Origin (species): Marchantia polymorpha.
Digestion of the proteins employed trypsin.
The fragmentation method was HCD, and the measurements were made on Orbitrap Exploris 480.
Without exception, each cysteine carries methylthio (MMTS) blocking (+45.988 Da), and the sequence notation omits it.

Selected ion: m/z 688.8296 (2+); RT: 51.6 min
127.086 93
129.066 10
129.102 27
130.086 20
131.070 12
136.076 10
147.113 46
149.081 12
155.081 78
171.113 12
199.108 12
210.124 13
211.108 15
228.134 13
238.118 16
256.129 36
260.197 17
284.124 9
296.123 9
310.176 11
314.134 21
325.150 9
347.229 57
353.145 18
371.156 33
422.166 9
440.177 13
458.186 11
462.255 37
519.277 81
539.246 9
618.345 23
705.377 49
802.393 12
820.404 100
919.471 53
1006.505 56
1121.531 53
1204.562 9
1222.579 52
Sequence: GPTDSVDSVGN(deam)SIK - 0.99
Modifications: deamidation on N11
Formula: C56H93N15O25
Calculated mass: 1375.6467 Da
Precursor mass error: -1.5 ppm
Share of listed intensity explained: 91%
Bond coverage: 12 of 13
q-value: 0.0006
Protein: Rhodanese domain-containing protein (AXG93_4295s1340, A0A176WAV0)
Residues: 343-356
Peak labels:
147.113  y1
260.197  y2
347.229  y3
462.255  y4
519.277  y5
618.345  y6
705.377  y7
820.404  y8
919.471  y9
1006.505  y10
1121.531  y11
1222.579  y12
155.081  b2
256.129  b3
371.156  b4
458.186  b5
129.102  y1-H2O
130.086  y1-NH3
802.393  y8-H2O
1204.562  y12-H2O
238.118  b3-H2O
353.145  b4-H2O
440.177  b5-H2O
539.246  b6-H2O
127.086  a2
228.134  a3
171.113  internal PT-CO
199.108  internal PT
296.123  internal PTD-H2O
314.134  internal PTD